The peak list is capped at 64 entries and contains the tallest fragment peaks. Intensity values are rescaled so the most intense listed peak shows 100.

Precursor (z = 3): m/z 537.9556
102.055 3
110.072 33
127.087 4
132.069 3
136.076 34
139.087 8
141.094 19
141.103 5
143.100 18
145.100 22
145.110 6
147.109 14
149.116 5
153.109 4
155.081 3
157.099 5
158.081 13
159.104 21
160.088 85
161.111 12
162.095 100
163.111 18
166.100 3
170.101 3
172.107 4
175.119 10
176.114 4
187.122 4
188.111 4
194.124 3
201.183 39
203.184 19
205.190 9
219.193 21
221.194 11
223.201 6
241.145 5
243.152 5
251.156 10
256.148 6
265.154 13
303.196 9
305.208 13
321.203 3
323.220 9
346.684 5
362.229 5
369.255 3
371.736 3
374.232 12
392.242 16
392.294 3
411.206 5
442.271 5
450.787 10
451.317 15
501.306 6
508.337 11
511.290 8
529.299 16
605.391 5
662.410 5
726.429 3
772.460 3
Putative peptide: [iTRAQ8plex]-SHYEEGPGK[iTRAQ8plex]
Estimated confidence: confident
Other candidates: none found
Molecular formula: C57[13C]14H110N18[15N]2O22; Calculated mass: 1610.8514 Da; Mass error: -4.0 ppm; Protein: Cytochrome c oxidase subunit 7C, mitochondrial (COX7C, P15954); Location: 17-25; Precursor neutral mass: 1610.845 Da; Order not fixed by the main ion series: none
Labelled peaks:
102.055 3 imm E
110.072 33 imm H
127.087 4 ?
132.069 3 ?
136.076 34 imm Y
139.087 8 ?
141.094 19 ?
141.103 5 ?
143.100 18 ?
145.100 22 ?
145.110 6 ?
147.109 14 ?
149.116 5 ?
153.109 4 ?
155.081 3 ?
157.099 5 ?
158.081 13 ?
159.104 21 ?
160.088 85 ?
161.111 12 ?
162.095 100 ?
163.111 18 ?
166.100 3 ?
170.101 3 ?
172.107 4 ?
175.119 10 ?
176.114 4 ?
187.122 4 ?
188.111 4 ?
194.124 3 ?
201.183 39 ?
203.184 19 ?
205.190 9 ?
219.193 21 ?
221.194 11 ?
223.201 6 ?
241.145 5 ?
243.152 5 ?
251.156 10 ?
256.148 6 b(2)-H2O++
265.154 13 b(2)++
303.196 9 y(3)++
305.208 13 ?
321.203 3 ?
323.220 9 ?
346.684 5 b(3)++
362.229 5 ?
369.255 3 ?
371.736 3 ?
374.232 12 ?
392.242 16 b(1)
392.294 3 ?
411.206 5 b(4)++
442.271 5 ?
450.787 10 ?
451.317 15 y(1)
501.306 6 a(2)
508.337 11 y(2)
511.290 8 b(2)-H2O
529.299 16 b(2)
605.391 5 y(3)
662.410 5 y(4)
726.429 3 ?
772.460 3 ?

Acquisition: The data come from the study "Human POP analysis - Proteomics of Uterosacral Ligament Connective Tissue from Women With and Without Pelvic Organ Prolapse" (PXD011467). Organism(s): Homo sapiens. The sample: material: uterosacral ligament connective tissue. The protease here was trypsin. Instrument | Q Exactive.